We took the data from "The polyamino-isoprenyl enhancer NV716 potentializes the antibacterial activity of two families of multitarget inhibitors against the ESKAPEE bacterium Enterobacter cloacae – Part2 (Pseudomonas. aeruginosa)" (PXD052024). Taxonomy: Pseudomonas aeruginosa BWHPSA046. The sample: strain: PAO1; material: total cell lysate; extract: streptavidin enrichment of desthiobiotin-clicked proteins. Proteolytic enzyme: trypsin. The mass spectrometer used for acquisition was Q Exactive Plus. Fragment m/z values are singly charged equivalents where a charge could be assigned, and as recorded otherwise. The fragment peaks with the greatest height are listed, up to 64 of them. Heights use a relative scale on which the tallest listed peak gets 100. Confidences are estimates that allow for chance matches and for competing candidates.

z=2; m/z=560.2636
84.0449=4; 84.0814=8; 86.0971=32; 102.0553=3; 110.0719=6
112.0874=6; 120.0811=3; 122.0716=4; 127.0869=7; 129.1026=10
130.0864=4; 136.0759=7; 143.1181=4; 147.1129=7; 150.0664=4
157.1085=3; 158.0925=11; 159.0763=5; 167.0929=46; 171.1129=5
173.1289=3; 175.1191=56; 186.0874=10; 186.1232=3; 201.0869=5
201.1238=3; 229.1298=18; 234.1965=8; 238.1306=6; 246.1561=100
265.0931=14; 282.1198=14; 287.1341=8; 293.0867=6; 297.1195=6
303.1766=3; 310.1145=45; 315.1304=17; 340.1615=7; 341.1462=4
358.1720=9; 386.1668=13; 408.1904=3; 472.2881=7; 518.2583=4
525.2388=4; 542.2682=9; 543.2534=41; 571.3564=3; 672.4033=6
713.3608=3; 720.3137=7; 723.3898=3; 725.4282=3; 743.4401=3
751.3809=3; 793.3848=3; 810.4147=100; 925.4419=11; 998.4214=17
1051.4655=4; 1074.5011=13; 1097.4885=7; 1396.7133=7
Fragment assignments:
imm E-H2O: 84.04
imm E: 102.06
imm H: 110.07
imm R-NH3: 112.09
imm F: 120.08
imm Y: 136.08
y1-H2O: 157.11
y1-NH3: 158.09
a1: 167.09
y1: 175.12
a2: 282.12
y2-NH3: 287.13
b2: 310.11
int. PYF: 408.19
y5: 713.36
y6-NH3: 793.38
y6: 810.41
y7: 925.44
Candidates, best first:
  H[+57.0215]DPYFVER (0.60)
  [+57.0215]-HDPYFVER (0.25)
The peaks do not settle the modification site.
Source protein: Citrate synthase (gltA, P14165)
Location: 349-356
Species: Pseudomonas aeruginosa
Observed mass: 1118.513 Da